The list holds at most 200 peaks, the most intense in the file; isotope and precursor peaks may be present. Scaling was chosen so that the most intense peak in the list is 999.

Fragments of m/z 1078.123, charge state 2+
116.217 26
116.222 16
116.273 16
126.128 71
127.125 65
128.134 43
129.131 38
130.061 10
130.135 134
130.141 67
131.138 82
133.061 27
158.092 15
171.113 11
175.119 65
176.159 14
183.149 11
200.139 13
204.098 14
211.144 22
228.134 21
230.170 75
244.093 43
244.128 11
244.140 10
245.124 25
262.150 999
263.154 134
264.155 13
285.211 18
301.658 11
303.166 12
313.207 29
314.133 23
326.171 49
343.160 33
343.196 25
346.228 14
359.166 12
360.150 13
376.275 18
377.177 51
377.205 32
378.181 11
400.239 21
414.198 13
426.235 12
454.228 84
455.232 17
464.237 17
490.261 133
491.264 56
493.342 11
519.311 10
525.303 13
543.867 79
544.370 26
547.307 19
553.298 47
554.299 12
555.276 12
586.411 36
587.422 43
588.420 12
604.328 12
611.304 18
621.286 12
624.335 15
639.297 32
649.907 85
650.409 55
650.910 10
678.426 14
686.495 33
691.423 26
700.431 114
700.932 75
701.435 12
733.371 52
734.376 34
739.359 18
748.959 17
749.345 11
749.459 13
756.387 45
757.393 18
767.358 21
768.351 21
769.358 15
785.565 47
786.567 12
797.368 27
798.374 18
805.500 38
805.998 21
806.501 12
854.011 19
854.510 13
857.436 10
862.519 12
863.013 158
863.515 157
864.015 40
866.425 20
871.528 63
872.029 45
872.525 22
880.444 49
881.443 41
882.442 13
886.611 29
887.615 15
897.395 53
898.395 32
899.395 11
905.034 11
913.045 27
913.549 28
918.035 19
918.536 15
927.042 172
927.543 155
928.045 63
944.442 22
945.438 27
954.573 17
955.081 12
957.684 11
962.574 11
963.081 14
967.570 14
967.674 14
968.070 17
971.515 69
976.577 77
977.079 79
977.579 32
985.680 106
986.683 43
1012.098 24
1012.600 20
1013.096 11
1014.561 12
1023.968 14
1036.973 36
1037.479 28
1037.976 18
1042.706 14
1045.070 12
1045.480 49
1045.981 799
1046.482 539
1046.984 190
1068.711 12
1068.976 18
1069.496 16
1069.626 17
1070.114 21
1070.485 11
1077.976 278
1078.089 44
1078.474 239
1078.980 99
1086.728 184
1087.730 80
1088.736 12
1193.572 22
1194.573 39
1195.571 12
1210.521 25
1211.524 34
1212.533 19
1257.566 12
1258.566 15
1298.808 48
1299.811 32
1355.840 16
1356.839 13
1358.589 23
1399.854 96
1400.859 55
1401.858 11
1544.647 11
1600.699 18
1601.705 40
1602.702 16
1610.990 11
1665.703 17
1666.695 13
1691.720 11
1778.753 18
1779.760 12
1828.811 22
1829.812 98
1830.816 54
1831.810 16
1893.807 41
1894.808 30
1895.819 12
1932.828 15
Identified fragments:
y1 +N 133.061
y2 +A 204.098
y3 +V 303.166
y7 756.387
y8 +T 857.436
b1 +[TMT6plex]-K[TMT6plex] 587.422
b2 +V 686.495
b3 +V 785.565
b4 +T 886.611
b5 +V 985.680
b6 +T 1086.728
b8 +PD 1298.808
b8^2 649.907
b9 +T 1399.854
b9^2 700.431
b10^2 +P 748.959
b11^2 +L 805.500
b12^2 +D 863.013
b13^2 +Q 927.042
b14^2 +V 976.577
b15^2 +A 1012.098
y4-17 414.198
y7-17 739.359
b5-18 967.674
b6-18 1068.711
b9-18^2 691.423
b12-18^2 854.011
b13-18^2 918.035
b14-18^2 967.570
a5 957.684
int. TPD 314.133
int. PLD 326.171
int. DQV 343.160
int. PLDQ 454.228
int. PLDQV 553.298
int. PLDQVA 624.335
int. PDTPLD 639.297
whole tag 230.170
reporter 126.128
reporter 127.125
reporter 128.134
reporter 129.131
reporter 130.135
reporter 130.141
reporter 131.138
int. PLDQ M+1 455.232
int. PLDQV M+1 554.299
b8^2 M+1 650.409
b8^2 M+2 650.910
b9^2 M+1 700.932
b9^2 M+2 701.435
b10^2 M+1 749.459
y7 M+1 757.393
b3 M+1 786.567
b11^2 M+1 805.998
b11^2 M+2 806.501
b12-18^2 M+1 854.510
b12^2 M+1 863.515
b12^2 M+2 864.015
b4 M+1 887.615
b13-18^2 M+1 918.536
b13^2 M+1 927.543
b13^2 M+2 928.045
b14-18^2 M+1 968.070
b14^2 M+1 977.079
b14^2 M+2 977.579
b5 M+1 986.683
b15^2 M+1 1012.600
b15^2 M+2 1013.096
b6 M+1 1087.730
b6 M+2 1088.736
b8 M+1 1299.811
b9 M+1 1400.859
b9 M+2 1401.858
Candidates, best first:
1. [TMT6plex]-K[TMT6plex]VVTVTPDTPLDQVAN, 0.99
Mods: a TMT 6/10/11-plex tag on the N-terminus and a TMT 6/10/11-plex tag on K1
Calculated mass: 2154.2302 Da
Cleavages seen: 14 of 15
Protein: CBS domain-containing protein (DQK91_06750, A0A6P1ZIB9)
Position in protein: 101-116
Protein's organism: Oceanidesulfovibrio marinus
Precursor neutral mass: 2154.231 Da
Order not fixed by the main ion series: P7-D8

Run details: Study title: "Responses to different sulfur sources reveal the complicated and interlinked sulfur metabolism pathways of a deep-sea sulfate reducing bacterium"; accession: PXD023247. Species sampled: Oceanidesulfovibrio marinus. Sample details: run type: fraction series; strain: CS1; material: cells. Digest: trypsin. MS2 spectra: HCD, acquired on Q Exactive Plus.